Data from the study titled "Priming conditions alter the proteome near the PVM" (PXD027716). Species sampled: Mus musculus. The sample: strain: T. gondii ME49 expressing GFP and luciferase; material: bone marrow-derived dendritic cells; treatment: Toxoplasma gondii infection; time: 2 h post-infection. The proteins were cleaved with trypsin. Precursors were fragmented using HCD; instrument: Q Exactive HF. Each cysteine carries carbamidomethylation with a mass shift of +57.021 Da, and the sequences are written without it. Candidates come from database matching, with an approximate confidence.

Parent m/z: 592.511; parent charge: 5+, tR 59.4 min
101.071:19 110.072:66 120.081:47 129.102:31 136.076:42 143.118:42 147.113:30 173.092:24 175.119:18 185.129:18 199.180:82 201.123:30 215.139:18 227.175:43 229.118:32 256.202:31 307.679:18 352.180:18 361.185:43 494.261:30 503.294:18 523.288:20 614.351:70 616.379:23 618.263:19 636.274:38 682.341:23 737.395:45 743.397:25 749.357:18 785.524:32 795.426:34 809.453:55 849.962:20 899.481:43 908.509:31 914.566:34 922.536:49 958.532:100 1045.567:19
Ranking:
1. GPDHQTILFNHGAVQNIAHLLTSPSYK (good)
Chemical formula: C133H204N38O39
Share of listed intensity explained: 38%
Bonds covered: 9 of 26
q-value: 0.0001
Neutral mass: 2957.519 Da
Residues whose order the peaks leave open: G1-T6, L8-H11, G12-A18, T22-S23, P24-Y26
Fragment assignments: 101.071 -> Q immonium; 110.072 -> H immonium; 120.081 -> F immonium; 129.102 -> y1-H2O+; 136.076 -> Y immonium; 147.113 -> y1+; 494.261 -> y4+; 523.288 -> y9++; 618.263 -> b6-H2O+; 636.274 -> b6+; 682.341 -> y6+; 737.395 -> y20+++; 749.357 -> b7+; 795.426 -> y7+; 849.962 -> y16++; 908.509 -> y8+; 1045.567 -> y9+
Apparently also in the isolation window: EIRPALELLEPIEQK [z=3] - 614.351 -> y5+; 743.397 -> y6+; 809.453 -> b7+; 922.536 -> b8+